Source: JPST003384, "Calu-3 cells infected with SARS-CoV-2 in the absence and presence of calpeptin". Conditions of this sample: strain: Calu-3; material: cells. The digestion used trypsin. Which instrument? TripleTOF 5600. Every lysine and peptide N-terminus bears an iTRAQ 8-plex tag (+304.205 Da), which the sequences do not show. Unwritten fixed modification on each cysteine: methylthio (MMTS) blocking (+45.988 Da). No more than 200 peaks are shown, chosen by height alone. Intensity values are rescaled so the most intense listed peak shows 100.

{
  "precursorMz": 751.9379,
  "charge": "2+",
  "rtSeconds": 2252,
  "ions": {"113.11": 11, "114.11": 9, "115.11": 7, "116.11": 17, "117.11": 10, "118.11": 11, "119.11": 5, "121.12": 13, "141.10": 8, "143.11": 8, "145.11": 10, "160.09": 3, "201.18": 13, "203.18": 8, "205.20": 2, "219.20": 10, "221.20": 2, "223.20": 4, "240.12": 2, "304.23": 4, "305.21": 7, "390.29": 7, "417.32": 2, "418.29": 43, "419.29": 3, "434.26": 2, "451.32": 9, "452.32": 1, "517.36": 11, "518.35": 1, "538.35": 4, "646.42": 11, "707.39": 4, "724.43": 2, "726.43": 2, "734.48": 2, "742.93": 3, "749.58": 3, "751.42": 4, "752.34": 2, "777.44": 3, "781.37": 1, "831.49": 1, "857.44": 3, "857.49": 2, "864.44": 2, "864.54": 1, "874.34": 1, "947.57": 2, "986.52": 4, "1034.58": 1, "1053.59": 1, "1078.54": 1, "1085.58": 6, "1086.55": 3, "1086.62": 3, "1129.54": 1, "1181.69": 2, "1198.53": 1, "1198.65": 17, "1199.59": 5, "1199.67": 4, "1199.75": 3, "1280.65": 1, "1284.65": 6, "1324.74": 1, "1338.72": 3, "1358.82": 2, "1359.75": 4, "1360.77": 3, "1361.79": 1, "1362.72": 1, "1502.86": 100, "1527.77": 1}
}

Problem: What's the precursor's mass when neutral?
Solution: The neutral mass is 1501.861 Da, from (m/z − 1.00728) × 2.

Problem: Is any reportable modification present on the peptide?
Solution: Modifications to report: none.

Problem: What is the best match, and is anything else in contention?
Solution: IVEMSTSK (confident)

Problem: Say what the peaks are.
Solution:
1502.86,precursor+
418.29,b1+
116.11,tag reporter
121.12,tag reporter
113.11,tag reporter
517.36,b2+
118.11,tag reporter
117.11,tag reporter
114.11,tag reporter
451.32,y1+
305.21,intact tag
115.11,tag reporter
1085.58,y7+
119.11,tag reporter
986.52,y6+
538.35,y2+
419.29,b1+ iso1
742.93,precursor-H2O++
777.44,b4+
726.43,y4+
857.49,y5+
518.35,b2+ iso1

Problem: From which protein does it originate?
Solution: Eukaryotic translation initiation factor 5A-1 (EIF5A, P63241), residues 40 to 47; the same sequence is also encoded elsewhere (other genes: 1).

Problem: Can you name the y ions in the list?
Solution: y1, y2, y4, y5, y6 and y7.